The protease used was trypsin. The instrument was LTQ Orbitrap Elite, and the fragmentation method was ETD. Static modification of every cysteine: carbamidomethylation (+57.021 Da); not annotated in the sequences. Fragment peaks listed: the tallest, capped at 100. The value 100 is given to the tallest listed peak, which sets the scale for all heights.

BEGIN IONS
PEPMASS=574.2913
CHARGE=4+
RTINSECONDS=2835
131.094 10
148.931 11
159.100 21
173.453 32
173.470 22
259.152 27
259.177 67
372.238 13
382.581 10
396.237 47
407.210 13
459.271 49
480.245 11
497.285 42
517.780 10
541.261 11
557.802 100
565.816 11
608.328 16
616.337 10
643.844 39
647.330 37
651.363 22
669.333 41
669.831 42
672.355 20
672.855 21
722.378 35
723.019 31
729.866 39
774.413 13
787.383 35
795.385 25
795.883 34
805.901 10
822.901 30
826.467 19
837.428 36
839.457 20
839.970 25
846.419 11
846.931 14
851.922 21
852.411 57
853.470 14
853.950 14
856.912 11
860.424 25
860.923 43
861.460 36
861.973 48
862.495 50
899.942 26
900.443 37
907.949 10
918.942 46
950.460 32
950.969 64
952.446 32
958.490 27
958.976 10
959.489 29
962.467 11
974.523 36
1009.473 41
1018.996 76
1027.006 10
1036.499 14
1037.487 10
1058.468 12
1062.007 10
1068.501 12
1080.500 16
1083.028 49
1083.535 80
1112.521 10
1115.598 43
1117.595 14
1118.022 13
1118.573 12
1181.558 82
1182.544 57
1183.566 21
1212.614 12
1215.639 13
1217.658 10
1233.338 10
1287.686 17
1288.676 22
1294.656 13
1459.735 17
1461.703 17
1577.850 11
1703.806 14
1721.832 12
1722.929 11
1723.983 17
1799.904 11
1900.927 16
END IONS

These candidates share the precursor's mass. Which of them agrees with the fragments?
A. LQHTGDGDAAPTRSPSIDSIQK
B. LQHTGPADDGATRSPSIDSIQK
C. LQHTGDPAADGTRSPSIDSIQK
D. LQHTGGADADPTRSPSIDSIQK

The answer is LQHTGPADDGATRSPSIDSIQK, option B. The counts of c and z ions that match are 22 for A, 31 for B, 24 for C and 22 for D.

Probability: 99%
Peak labels: 557.80 -> z10++ | 1181.56 -> c12 | 1083.54 -> c21++ iso1 | 1019.00 -> c20++ | 259.18 -> c2 | 950.97 -> z19++ iso1 | 459.27 -> z4 | 1083.03 -> c21++ | 396.24 -> c3 | 918.94 -> c18++ | 1115.60 -> z10+H | 669.83 -> c13++ iso1 | 497.29 -> c4 | 1009.47 -> c10 | 669.33 -> c13++ | 729.87 -> z14++ | 643.84 -> z12++ | 900.44 -> z18++ iso1 | 837.43 -> c8 | 787.38 -> z15++ | 950.46 -> z19++ | 952.45 -> c9 | 822.90 -> z16++ | 959.49 -> z9 iso1 | 259.15 -> z2 | 958.49 -> z9 | 899.94 -> z18++ | 651.36 -> c6 | 672.86 -> z13++ iso1 | 672.36 -> z13++ | 1459.74 -> z14+H | 1287.69 -> z12+H | 1080.50 -> c11 | 608.33 -> z11++ | 1900.93 -> z19+H | 774.41 -> z7 | 1215.64 -> z11 | 372.24 -> z3 | 1721.83 -> c17 | 962.47 -> c19++ | 131.09 -> z1